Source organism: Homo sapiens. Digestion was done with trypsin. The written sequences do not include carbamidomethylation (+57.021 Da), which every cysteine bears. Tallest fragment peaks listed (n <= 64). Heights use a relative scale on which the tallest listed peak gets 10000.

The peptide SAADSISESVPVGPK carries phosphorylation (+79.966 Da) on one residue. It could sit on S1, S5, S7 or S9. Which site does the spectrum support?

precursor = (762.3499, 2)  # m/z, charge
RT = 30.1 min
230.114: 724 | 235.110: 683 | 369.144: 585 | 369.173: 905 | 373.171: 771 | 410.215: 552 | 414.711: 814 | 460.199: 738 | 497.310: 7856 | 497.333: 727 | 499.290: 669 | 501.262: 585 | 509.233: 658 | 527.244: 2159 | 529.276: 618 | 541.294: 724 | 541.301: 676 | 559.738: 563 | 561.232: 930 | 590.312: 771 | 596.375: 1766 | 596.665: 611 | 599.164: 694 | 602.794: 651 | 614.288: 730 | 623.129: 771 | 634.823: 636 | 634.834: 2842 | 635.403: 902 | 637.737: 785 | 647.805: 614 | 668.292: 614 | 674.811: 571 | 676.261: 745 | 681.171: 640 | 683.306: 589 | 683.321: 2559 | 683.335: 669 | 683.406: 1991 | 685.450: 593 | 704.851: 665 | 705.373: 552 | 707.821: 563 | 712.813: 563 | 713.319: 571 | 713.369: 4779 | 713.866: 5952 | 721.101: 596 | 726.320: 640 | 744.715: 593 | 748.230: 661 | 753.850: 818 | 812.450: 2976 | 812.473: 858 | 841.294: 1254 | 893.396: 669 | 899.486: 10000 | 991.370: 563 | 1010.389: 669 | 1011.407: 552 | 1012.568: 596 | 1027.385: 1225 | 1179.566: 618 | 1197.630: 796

Ion evidence (y(9) at 899.486 and y(10) at 1012.568) fits S5, not S7. The evidence from b(3) at 230.114, y(13) 2+ at 683.321 and y(11) at 1179.566 fits S5 and not S1. S5 fits y(7) at 683.406, y(8) at 812.450 and y(9) at 899.486; the alternative, S9, fails to. S5 is the site: SAADS(+79.97)ISESVPVGPK.

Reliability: confident, 99%
Assigned peaks: {"b(3)": 230.11, "y(5)": 497.31, "b(6)-H3PO4": 527.24, "y(11)-H3PO4 2+": 541.30, "y(6)": 596.38, "b(7)-H3PO4": 614.29, "y(12) 2+": 647.81, "y(13)-NH3 2+": 674.81, "y(13) 2+": 683.32, "y(7)": 683.41, "precursor-H3PO4 2+": 713.37, "precursor-H3PO4 2+ isotope": 713.87, "precursor-NH3 2+": 753.85, "y(8)": 812.45, "b(8)": 841.29, "y(9)": 899.49, "y(10)": 1012.57, "b(10)": 1027.39, "y(11)": 1179.57}